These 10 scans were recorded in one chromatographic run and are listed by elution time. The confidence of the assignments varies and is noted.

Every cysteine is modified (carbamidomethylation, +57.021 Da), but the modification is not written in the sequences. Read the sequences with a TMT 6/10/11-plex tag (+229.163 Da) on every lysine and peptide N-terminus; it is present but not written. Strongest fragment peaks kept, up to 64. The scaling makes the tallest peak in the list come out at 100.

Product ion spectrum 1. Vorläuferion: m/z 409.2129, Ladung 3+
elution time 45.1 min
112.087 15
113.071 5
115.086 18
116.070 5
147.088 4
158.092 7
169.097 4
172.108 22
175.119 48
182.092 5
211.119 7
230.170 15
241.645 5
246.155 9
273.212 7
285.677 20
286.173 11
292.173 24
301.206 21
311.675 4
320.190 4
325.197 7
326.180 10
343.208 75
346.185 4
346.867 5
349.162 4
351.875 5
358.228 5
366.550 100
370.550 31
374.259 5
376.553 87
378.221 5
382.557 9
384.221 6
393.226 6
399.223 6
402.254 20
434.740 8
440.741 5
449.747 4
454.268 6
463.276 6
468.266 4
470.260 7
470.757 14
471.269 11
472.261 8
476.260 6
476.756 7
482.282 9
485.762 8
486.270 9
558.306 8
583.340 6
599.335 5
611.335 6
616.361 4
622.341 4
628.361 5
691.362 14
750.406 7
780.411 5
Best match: ATSS[Phospho]ARPAR
Assignment confidence: 85%
Next best: ATS[Phospho]SARPAR, 15%
Localization is not certain.
Modified residues: phosphorylation on S4 | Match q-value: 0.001 | Protein: Uncharacterized protein (CHLRE_12g484900v5, A0A2K3D1R4)
Assignments (top candidate): imm(R-NH3) at 112.087, y1-NH3 at 158.092, PA internal at 169.097, y3^2 at 172.108, y1 at 175.119, intact tag at 230.170, y4-NH3^2 at 241.645, y2 at 246.155, a1 at 273.212, y5^2 at 285.677, b1 at 301.206, y6-H3PO4^2 at 320.190, y3-H2O at 325.197, y3-NH3 at 326.180, y3 at 343.208, a2 at 374.259, p-H3PO4^3 at 376.553, b6-H3PO4^2 at 393.226, b2 at 402.254, y4-NH3 at 482.282, b4-H3PO4 at 558.306

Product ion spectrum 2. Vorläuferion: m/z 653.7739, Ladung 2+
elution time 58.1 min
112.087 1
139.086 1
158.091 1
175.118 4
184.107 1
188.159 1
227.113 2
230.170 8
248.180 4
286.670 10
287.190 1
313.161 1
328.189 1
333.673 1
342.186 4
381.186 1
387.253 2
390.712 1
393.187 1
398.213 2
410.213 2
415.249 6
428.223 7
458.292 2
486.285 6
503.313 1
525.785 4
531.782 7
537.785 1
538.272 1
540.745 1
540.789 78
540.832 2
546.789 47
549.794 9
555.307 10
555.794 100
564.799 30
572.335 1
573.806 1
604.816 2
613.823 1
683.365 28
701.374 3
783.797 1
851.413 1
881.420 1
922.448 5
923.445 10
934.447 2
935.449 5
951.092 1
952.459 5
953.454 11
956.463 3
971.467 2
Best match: GGAAS[Phospho]QPS[Phospho]SR
Assignment confidence: 45%
Next best: GGAAS[Phospho]QPSS[Phospho]R, 45%
Localization is not certain.
Protein: Uncharacterized protein (CHLRE_15g640000v5, A0A2K3CWN0)
Assignments (top candidate): imm(R-NH3) at 112.087, y1-NH3 at 158.091, y1 at 175.118, intact tag at 230.170, b1 at 287.190, a3 at 387.253, b3 at 415.249, y4-H3PO4 at 428.223, a4 at 458.292, b4 at 486.285, b5-H3PO4 at 555.307, b6-H3PO4 at 683.365

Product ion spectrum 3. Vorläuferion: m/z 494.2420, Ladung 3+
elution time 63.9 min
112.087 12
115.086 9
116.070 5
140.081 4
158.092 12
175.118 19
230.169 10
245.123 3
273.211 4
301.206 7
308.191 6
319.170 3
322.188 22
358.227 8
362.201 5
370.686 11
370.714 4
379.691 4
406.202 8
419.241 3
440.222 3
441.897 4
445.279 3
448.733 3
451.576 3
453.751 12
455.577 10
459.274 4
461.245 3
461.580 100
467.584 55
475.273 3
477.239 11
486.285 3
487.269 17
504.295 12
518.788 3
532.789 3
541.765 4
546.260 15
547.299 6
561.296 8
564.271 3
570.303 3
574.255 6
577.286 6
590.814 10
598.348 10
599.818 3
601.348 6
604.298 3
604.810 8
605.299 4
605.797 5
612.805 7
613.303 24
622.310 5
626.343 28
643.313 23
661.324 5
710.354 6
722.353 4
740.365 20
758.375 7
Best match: AGERPPS[Phospho]ASGSR
Assignment confidence: 99%
Modified residues: phosphorylation on S7 | Protein: SAM domain-containing protein (CHLRE_01g004550v5, A0A2K3E531)
Assignments: imm(R-NH3) at 112.087, y1-NH3 at 158.092, y1 at 175.118, intact tag at 230.169, y2-NH3 at 245.123, a1 at 273.211, b1 at 301.206, y3 at 319.170, b4^2 at 322.188, b2 at 358.227, b5-NH3^2 at 362.201, y8-H3PO4^2 at 370.686, b5^2 at 370.714, y4 at 406.202, b6^2 at 419.241, GERP internal at 440.222, y9-H3PO4^2 at 448.733, b7-H3PO4^2 at 453.751, a3 at 459.274, p-H3PO4^3 at 461.580, y5 at 477.239, b3 at 487.269, b9-H3PO4^2 at 532.789, y11-H3PO4^2 at 541.765, y6-H3PO4 at 546.260, b10-H3PO4^2 at 561.296, b11-H3PO4^2 at 604.810, b4-NH3 at 626.343, y7-H3PO4 at 643.313, y8-H3PO4 at 740.365

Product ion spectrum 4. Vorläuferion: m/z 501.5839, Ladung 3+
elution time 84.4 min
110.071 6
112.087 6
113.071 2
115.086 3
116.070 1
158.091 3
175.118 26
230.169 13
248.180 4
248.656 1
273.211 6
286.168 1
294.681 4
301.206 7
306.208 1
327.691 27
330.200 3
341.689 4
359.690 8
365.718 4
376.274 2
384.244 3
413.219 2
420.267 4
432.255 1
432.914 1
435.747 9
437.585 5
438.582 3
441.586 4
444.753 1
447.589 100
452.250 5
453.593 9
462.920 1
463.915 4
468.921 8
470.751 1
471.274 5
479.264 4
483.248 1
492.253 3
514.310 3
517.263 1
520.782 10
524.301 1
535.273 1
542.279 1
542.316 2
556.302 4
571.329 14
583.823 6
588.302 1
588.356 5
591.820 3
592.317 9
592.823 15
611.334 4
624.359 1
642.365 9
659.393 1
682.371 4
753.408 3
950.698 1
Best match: AM[Oxidation]SAS[Phospho]AAGSLRR
Assignment confidence: 85%
Next best: AM[Oxidation]S[Phospho]ASAAGSLRR, 15%
Localization is not certain.
Modified residues: oxidation on M2 and phosphorylation on S5 | Protein: Uncharacterized protein (CHLRE_17g732150v5, A8JFD9)
Assignments (top candidate): imm(R-NH3) at 112.087, y1-NH3 at 158.091, y1 at 175.118, intact tag at 230.169, a1 at 273.211, y5-NH3^2 at 286.168, y5^2 at 294.681, b1 at 301.206, y6^2 at 330.200, y7^2 at 365.718, b2-CH4SO at 384.244, y9-H3PO4^2 at 435.747, p-H3PO4^3 at 468.921, b3-CH4SO at 471.274, y10-H3PO4^2 at 479.264, y4-NH3 at 514.310, b3-H2O at 517.263, b3 at 535.273, b4-CH4SO at 542.316, y5-NH3 at 571.329, b4-H2O at 588.302, y5 at 588.356, y6-NH3 at 642.365, y6 at 659.393

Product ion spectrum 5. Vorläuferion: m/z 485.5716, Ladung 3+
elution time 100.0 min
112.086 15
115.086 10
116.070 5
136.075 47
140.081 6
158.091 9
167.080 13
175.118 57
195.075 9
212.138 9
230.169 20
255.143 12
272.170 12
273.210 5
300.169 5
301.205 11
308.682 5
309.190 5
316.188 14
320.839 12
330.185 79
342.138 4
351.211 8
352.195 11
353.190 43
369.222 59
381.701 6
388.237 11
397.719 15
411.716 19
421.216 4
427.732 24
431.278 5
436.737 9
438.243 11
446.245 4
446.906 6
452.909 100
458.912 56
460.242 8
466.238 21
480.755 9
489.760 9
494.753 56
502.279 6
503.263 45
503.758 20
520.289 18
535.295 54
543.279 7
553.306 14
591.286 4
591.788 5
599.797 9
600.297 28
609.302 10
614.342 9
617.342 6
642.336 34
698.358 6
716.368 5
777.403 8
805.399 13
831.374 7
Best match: ASDRYPS[Phospho]PPR
Assignment confidence: 99%
Modified residues: phosphorylation on S7 | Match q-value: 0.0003 | Protein: Kinesin-like protein (CHLRE_09g386700v5, A0A2K3DCE9)
Assignments: imm(R-NH3) at 112.086, imm(Y) at 136.075, y1-NH3 at 158.091, y1 at 175.118, intact tag at 230.169, y2-NH3 at 255.143, y2 at 272.170, a1 at 273.210, b1 at 301.205, b4^2 at 330.185, y3-H2O at 351.211, y3-NH3 at 352.195, y3 at 369.222, b2 at 388.237, b5^2 at 411.716, y7-H3PO4^2 at 427.732, y4-H3PO4 at 438.243, p-H3PO4^3 at 452.909, b6^2 at 460.242, b7-H3PO4^2 at 494.753, b3 at 503.263, y5-H3PO4 at 535.295, b8-H3PO4^2 at 543.279, b4-NH3 at 642.336, y6-H3PO4 at 698.358, b5-NH3 at 805.399

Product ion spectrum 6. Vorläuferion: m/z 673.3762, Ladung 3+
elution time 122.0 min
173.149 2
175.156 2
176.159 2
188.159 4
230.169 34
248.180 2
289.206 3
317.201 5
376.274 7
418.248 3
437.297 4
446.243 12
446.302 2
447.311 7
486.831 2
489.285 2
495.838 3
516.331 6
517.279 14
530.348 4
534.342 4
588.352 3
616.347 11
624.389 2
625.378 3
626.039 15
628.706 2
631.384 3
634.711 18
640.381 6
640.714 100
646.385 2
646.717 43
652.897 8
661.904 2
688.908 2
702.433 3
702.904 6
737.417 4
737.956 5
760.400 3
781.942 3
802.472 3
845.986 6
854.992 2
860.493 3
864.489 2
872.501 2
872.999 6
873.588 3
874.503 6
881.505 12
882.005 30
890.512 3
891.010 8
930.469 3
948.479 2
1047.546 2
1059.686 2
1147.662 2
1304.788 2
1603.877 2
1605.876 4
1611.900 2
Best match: SEAVGSTSVKS[Phospho]AK
Assignment confidence: 99%
Modified residues: phosphorylation on S11 | Protein: Uncharacterized protein (CHLRE_10g450450v5, A0A2K3DB52)
Assignments: intact tag at 230.169, a1 at 289.206, b1 at 317.201, y1 at 376.274, a2 at 418.248, y4-H3PO4^2 at 437.297, b2 at 446.243, y2 at 447.311, y5-H3PO4^2 at 486.831, a3 at 489.285, y3-H3PO4 at 516.331, b3 at 517.279, y6-H3PO4^2 at 530.348, a4 at 588.352, b4 at 616.347, y8-H3PO4^2 at 624.389, p-H3PO4^3 at 640.714, y9-H3PO4^2 at 652.897, y10-H3PO4^2 at 702.433, b10^2 at 702.904, b11-H3PO4^2 at 737.417, y11-H3PO4^2 at 737.956, b6 at 760.400, y12-H3PO4^2 at 802.472, y4-H3PO4 at 873.588, b8-H2O at 930.469, b8 at 948.479, b9 at 1047.546, y6-H3PO4 at 1059.686, y9-H3PO4 at 1304.788

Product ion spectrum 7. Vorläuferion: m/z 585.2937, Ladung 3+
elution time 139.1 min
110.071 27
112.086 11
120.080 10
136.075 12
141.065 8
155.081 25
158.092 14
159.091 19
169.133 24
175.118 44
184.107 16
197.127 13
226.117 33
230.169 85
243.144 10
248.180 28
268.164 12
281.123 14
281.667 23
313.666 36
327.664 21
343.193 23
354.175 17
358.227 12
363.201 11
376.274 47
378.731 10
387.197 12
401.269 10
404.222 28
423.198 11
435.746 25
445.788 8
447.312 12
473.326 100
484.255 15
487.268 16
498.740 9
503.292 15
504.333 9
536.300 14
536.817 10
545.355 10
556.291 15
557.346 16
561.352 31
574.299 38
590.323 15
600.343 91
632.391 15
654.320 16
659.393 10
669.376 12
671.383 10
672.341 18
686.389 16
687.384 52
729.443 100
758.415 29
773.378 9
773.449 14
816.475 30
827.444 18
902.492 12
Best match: QESLAS[Phospho]ASAPVAASR
Assignment confidence: 60%
Next best: QESLASAS[Phospho]APVAASR, 40%
Localization is not certain.
Protein: Uncharacterized protein (CHLRE_16g682850v5, A0A2K3CUY1)
Assignments (top candidate): imm(R-NH3) at 112.086, y1-NH3 at 158.092, y1 at 175.118, intact tag at 230.169, y5-H2O^2 at 243.144, APV internal at 268.164, b1 at 358.227, y4-NH3 at 387.197, y4 at 404.222, b2 at 487.268, y5 at 503.292, b3-H2O at 556.291, b3 at 574.299, y6 at 600.343, a4 at 659.393, b4-H2O at 669.376, y7 at 671.383, b4 at 687.384, b5 at 758.415, b6-H3PO4 at 827.444

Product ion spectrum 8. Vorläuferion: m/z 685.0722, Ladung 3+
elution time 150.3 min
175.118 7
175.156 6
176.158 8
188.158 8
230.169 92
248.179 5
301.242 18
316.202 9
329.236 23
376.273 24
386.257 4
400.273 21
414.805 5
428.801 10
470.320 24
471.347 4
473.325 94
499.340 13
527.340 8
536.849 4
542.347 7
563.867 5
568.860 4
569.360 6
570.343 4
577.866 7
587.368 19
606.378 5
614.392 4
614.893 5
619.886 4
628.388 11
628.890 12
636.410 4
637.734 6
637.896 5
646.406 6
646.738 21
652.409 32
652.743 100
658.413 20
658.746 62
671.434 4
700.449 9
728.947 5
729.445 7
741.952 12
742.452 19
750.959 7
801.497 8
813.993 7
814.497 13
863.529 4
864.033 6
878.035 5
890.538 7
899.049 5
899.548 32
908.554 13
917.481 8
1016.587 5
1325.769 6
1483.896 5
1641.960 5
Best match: VAVKT[Phospho]NTTLNPK
Assignment confidence: 99%
Modified residues: phosphorylation on T5 | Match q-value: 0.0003 | Protein: RIB72 protein (CHLRE_02g091700v5, Q8LKK4)
Assignments: intact tag at 230.169, a1 at 301.242, b1 at 329.236, y1 at 376.273, b2 at 400.273, b4^2 at 428.801, b5-H3PO4^2 at 470.320, a3 at 471.347, y2 at 473.325, b3 at 499.340, b6-H3PO4^2 at 527.340, y3-H2O at 569.360, y3-NH3 at 570.343, b7-H3PO4^2 at 577.866, y3 at 587.368, b8-H3PO4^2 at 628.388, b8-H3PO4^2+i at 628.890, p-H3PO4^3 at 652.409, y4 at 700.449, y9-H3PO4^2 at 728.947, y9-H3PO4^2+i at 729.445, b10-H3PO4^2 at 741.952, b10-H3PO4^2+i at 742.452, y5 at 801.497, y11-H3PO4^2 at 813.993, y7 at 1016.587

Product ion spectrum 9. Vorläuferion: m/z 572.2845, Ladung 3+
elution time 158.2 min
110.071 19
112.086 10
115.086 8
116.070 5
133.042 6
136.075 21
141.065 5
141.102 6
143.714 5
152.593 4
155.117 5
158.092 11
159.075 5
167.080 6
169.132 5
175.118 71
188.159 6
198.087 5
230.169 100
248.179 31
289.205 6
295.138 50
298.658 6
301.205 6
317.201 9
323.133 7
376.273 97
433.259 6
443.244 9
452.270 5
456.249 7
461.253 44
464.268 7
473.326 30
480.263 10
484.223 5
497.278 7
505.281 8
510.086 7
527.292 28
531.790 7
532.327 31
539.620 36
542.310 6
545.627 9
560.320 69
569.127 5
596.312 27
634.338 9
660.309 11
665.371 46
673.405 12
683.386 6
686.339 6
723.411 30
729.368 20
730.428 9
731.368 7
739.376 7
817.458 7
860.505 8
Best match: SGSVLGSAPS[Phospho]M[Oxidation]GALR
Assignment confidence: 95%
Modified residues: phosphorylation on S10 and oxidation on M11 | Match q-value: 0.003 | Protein: EF-hand domain-containing protein (CHLRE_09g399215v5, A0A2K3DEV8)
Assignments: imm(R-NH3) at 112.086, y1-NH3 at 158.092, y1 at 175.118, intact tag at 230.169, a1 at 289.205, b1 at 317.201, a3 at 433.259, b3-H2O at 443.244, b3 at 461.253, a4 at 532.327, p-H3PO4^3 at 539.620, b4-H2O at 542.310, b4 at 560.320, b5 at 673.405, y7-H3PO4 at 729.368, b6 at 730.428, b7 at 817.458

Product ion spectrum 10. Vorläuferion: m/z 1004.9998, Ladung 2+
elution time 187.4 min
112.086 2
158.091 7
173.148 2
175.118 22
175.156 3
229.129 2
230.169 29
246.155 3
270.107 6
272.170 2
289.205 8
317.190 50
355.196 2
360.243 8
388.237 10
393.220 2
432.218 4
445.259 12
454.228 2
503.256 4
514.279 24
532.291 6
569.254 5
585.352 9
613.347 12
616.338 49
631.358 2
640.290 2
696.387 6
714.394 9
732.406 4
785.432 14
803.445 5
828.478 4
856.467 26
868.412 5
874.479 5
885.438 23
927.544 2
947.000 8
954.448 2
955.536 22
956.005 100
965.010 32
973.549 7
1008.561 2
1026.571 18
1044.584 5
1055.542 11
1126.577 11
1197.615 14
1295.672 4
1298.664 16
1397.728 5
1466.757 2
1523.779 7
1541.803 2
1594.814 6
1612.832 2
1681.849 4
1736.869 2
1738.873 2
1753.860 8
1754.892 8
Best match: SAGS[Phospho]VTAAVAPGDLADAAR
Assignment confidence: 75%
Next best: SAGSVT[Phospho]AAVAPGDLADAAR, 20%
Localization is not certain.
Protein: Uncharacterized protein (CHLRE_01g018750v5, A0A2K3E5X0)
Assignments (top candidate): imm(R-NH3) at 112.086, y1-NH3 at 158.091, y1 at 175.118, y2-NH3 at 229.129, intact tag at 230.169, y2 at 246.155, PGD internal at 270.107, a1 at 289.205, y3 at 317.190, a2 at 360.243, b2 at 388.237, y4 at 432.218, b3 at 445.259, PGDLA internal at 454.228, y5 at 503.256, b4-H3PO4 at 514.279, PGDLAD internal at 569.254, b5-H3PO4 at 613.347, y6 at 616.338, b6-H3PO4 at 714.394, b7-H3PO4 at 785.432, b8-H3PO4 at 856.467, y9-NH3 at 868.412, y9 at 885.438, b8 at 954.448, b9-H3PO4 at 955.536, p-H3PO4^2 at 956.005, b10-H3PO4 at 1026.571, y11 at 1055.542, y12 at 1126.577, y13 at 1197.615, b13-H3PO4 at 1295.672, y14 at 1298.664, y15 at 1397.728, y16-H3PO4 at 1466.757, y17-H3PO4 at 1523.779, b16-H3PO4 at 1594.814

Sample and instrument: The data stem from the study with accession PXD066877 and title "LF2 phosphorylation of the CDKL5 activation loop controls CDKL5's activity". The sample material stems from Chlamydomonas reinhardtii. Conditions of this sample: method: TMT 6-plex, Q Exactive Plus. Protein digestion was performed with trypsin. How were the ions fragmented? By HCD.